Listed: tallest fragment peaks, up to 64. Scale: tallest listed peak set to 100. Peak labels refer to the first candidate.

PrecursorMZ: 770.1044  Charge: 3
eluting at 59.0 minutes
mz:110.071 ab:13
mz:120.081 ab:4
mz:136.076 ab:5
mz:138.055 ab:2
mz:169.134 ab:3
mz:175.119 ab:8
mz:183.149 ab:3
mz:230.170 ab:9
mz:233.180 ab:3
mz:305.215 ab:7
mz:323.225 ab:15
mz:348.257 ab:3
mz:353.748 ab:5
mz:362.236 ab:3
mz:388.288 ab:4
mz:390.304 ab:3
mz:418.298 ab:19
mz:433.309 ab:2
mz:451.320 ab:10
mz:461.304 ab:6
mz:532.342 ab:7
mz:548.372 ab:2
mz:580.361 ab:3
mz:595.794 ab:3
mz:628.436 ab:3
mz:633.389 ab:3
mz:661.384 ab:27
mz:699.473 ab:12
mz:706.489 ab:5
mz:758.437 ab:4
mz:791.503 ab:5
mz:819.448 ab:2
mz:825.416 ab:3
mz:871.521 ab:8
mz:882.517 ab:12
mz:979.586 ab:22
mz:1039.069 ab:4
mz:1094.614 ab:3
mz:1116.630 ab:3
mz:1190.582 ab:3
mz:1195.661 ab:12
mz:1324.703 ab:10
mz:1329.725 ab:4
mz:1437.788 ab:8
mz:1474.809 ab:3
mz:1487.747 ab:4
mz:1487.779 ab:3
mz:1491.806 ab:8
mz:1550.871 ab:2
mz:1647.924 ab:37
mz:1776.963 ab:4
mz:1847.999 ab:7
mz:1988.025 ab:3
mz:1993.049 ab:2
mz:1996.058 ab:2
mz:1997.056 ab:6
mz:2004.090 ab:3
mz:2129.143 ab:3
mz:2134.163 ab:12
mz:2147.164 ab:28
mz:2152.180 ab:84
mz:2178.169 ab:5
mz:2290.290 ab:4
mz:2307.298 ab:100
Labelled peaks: 175.12 y1 +R, 706.49 y3 +K[TMTpro]V, 353.75 y3^2, 979.59 y6 +TGD, 1094.61 y7 +D, 1195.66 y8 +T, 1324.70 y9 +E, 1437.79 y10 +L, 1550.87 y11 +L, 1647.92 y12 +P, 1776.96 y13 +E, 1848.00 y14 +A, 362.24 b1 +[TMTpro]-G, 461.30 b2 +V, 532.34 b3 +A, 661.38 b4 +E, 758.44 b5 +P, 871.52 b6 +L, 1329.73 b10, 1487.78 b12 +TG, 433.31 a2, 633.39 a4, 305.22 cleaved tag
Possible sequences:
* [TMTpro]-GVAEPLLETDTGDK[TMTpro]VR - confident
Modifications: a TMTpro tag on the N-terminus and a TMTpro tag on K14
Formula: C88[13C]14H172N22[15N]4O33
Mass error: -0.8 ppm
Intensity explained: 32%
Protein: Alpha-mannosidase (Man2b1, F7FG85)
Residues: 835-850
Species: Rattus norvegicus
Observed mass: 2307.291 Da
Order taken from the database: T11-G12, K14-V15

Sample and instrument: The sample was prepared from Rattus norvegicus. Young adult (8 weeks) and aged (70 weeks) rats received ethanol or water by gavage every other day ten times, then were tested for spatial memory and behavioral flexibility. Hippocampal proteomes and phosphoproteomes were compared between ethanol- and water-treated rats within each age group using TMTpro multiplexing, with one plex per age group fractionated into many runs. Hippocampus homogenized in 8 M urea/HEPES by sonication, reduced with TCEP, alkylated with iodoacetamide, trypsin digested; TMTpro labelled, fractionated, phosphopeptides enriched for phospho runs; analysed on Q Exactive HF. Sample conditions: material: hippocampus; time: young adult (8 weeks old at start); tmt mix: ethanol gavage and water gavage rats; fraction: 19. The protein sample was treated with trypsin for digestion. The instrument was Q Exactive HF.